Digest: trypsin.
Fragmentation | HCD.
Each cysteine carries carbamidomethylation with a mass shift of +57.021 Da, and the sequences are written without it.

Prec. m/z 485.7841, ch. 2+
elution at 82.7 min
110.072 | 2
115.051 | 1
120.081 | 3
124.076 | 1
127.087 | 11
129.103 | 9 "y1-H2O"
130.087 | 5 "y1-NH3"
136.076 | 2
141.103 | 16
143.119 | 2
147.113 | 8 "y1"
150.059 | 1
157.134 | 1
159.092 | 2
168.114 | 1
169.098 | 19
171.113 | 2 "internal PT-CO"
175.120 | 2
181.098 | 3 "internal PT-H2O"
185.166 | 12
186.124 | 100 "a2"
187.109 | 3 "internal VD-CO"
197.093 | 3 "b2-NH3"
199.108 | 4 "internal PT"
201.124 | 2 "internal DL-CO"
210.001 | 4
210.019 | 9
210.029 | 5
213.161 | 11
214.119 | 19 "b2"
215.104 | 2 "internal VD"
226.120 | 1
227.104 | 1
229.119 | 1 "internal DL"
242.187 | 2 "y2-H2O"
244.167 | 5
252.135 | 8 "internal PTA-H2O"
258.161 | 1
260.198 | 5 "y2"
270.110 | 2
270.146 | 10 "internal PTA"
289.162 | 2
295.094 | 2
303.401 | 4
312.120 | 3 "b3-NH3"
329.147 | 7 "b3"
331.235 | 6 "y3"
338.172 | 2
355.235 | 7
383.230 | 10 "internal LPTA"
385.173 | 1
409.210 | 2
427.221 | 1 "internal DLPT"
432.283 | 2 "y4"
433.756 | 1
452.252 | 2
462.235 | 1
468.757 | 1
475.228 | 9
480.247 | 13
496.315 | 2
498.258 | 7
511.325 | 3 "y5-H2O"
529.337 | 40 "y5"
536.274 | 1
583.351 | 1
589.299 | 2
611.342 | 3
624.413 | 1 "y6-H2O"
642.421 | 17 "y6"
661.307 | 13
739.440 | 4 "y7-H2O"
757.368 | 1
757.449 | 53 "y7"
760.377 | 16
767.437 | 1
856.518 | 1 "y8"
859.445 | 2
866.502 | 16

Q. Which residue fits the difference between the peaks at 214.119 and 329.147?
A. The spacing of 115.028 matches aspartate (D), whose residue mass is 115.027.

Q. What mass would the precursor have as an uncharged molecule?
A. Result 969.554 Da; calc: (m/z − 1.00728) × 2.

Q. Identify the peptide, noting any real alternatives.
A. NVDLPTAIK [0.99]

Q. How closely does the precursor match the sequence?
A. A theoretical m/z of 485.7820 puts the error at +4.3 ppm.

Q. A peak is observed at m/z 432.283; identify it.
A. m/z 432.283 is y4: the last 4 residues (TAIK), charge 1+.